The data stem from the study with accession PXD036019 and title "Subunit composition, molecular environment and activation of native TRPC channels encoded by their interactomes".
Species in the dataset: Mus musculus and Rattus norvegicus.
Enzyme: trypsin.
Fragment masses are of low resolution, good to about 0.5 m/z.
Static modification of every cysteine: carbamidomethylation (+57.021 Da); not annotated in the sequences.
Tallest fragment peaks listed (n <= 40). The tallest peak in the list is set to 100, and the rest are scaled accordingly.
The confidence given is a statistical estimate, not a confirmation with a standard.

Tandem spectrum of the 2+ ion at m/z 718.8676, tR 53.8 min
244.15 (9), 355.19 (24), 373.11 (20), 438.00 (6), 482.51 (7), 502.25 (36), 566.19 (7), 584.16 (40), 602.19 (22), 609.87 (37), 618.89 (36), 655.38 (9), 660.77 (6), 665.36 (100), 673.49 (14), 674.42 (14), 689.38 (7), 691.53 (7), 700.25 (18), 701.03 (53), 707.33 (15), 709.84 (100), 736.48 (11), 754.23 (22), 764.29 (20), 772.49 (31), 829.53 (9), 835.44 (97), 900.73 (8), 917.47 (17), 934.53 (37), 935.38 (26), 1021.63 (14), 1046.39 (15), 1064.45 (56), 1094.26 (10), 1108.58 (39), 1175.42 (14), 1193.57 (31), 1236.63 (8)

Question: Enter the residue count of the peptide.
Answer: Peptide length = 13 residues.

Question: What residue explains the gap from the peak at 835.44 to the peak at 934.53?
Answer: Between the peaks lies a gap of 99.09, matching valine (V), for which the residue mass is 99.07.

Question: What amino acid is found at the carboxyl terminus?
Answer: Lysine, written K.

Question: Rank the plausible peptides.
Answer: SLQSSVAVYEEPK
How sure: firm, 99%
Lower-ranked matches: n/a

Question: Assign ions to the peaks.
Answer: 709.84 parent-H2O++ | 665.36 y5 | 835.44 y7 | 1064.45 b10 | 1108.58 y10 | 934.53 y8 | 502.25 y4 | 618.89 y11++ | 772.49 b8 | 1193.57 b11 | 355.19 y3-H2O | 602.19 b6 | 754.23 b8-H2O | 373.11 y3 | 764.29 y6 | 917.47 b9-H2O or y8-NH3 | 1046.39 b10-H2O | 1175.42 b11-H2O | 1021.63 y9 | 673.49 b7 | 244.15 y2 | 655.38 b7-H2O | 1236.63 y11

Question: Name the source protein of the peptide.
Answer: Low affinity immunoglobulin gamma Fc region receptor III-A (Fcgr3a, Q6XPU4, Rattus norvegicus), residues 227 to 239.

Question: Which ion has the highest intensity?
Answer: Peak m/z 709.84 -> parent-H2O++: the whole peptide after loss of water.